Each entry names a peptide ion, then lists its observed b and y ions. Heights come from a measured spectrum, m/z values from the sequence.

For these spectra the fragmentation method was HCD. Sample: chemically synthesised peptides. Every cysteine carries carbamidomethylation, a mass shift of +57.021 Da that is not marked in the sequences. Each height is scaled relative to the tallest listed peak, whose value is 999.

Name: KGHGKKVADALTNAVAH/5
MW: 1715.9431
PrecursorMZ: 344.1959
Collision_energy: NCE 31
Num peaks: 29
156.077 999 y1
162.095 4 b3(2+)
163.595 11 y3(2+)
186.124 31 b2
199.113 13 y4(2+)
227.114 619 y2
318.701 11 b6(2+)
323.183 65 b3
326.182 233 y3
331.526 60 b10(3+)
368.235 10 b7(2+)
369.221 22 b11(3+)
380.204 18 b4
397.219 97 y4
402.903 13 b12(3+)
403.753 66 b8(2+)
461.267 59 b9(2+)
496.785 312 b10(2+)
508.299 33 b5
511.262 11 y5
530.290 23 y16(3+)
553.327 130 b11(2+)
603.851 17 b12(2+)
636.394 10 b6
660.873 7 b13(2+)
735.462 11 b7
806.500 15 b8
921.526 7 b9
992.564 10 b10

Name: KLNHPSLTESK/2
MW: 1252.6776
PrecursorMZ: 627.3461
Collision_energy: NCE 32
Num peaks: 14
147.113 267 y1
234.145 663 y2
356.229 85 b3
464.235 105 y4
493.288 442 b4
506.757 160 y9(2+)
510.777 67 b9(2+)
563.299 183 y10(2+)
664.351 69 y6
761.404 999 y7
891.505 81 b8
1012.506 199 y9
1020.547 319 b9
1125.590 129 y10

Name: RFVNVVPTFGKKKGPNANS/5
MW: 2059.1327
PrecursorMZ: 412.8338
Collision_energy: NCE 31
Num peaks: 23
106.050 225 y1
202.126 8 b3(2+)
220.093 17 y2
259.148 46 b4(2+)
304.177 343 b2
308.682 10 b5(2+)
358.216 14 b6(2+)
403.245 308 b3
416.895 9 y12(3+)
449.246 82 y13(3+)
457.266 16 b8(2+)
472.270 25 y9(2+)
500.780 18 y10(2+)
515.291 50 y15(3+)
517.288 971 b4
553.306 15 y16(3+)
574.315 41 y11(2+)
614.356 19 b17(3+)
616.357 999 b5
624.838 78 y12(2+)
673.365 119 y13(2+)
722.899 14 y14(2+)
815.437 15 y8